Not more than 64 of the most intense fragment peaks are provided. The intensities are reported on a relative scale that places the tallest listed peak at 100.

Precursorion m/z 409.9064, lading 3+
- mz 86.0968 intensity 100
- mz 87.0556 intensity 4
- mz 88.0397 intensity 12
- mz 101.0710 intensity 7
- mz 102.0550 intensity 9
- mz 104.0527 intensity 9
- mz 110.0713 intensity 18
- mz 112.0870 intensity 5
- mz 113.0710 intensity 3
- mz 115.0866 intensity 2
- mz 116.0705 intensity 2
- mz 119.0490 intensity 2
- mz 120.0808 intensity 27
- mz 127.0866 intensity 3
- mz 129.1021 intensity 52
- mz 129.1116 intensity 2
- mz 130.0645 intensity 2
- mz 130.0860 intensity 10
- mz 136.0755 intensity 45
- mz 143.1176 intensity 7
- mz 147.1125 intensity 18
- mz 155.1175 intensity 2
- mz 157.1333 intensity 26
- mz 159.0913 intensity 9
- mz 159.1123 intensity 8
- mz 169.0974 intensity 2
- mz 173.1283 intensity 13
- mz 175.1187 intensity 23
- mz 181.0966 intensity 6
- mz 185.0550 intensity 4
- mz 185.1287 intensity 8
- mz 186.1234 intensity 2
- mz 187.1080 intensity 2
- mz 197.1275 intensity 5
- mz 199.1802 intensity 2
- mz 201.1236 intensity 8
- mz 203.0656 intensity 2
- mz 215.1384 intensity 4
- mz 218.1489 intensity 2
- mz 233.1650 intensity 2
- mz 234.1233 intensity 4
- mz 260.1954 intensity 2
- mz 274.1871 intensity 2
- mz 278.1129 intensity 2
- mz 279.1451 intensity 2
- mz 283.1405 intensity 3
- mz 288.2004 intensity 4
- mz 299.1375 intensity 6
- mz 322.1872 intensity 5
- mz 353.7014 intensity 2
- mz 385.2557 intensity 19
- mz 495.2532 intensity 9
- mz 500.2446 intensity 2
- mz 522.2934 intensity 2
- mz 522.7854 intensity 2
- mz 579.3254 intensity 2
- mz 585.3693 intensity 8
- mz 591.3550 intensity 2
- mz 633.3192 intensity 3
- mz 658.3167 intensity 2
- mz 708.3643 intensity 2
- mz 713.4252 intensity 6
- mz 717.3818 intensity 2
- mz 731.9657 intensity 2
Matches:
1. ALSDKQSLPLR 98%
Chemical formula: C53H94N16O17; Matched intensity: 39%; Bond coverage: 6 of 10; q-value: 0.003; Source protein: Ubiquitin carboxyl-terminal hydrolase 34 (USP34, Q70CQ2)
Fragment assignments:
mz,ion
86.0968,L/I immonium
88.0397,D immonium
101.0710,Q immonium
112.0870,R-NH3 immonium
129.1116,R immonium
157.1333,a2+
175.1187,y1+
185.1287,b2+
288.2004,y2+
385.2557,y3+
522.2934,y9++
585.3693,y5+
713.4252,y6+

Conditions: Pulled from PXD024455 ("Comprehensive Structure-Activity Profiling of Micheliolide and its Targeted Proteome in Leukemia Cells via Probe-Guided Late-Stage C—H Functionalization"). Sample: Homo sapiens. Digestion was done with trypsin. The instrument in this experiment was Q Exactive Plus; ions were fragmented by HCD.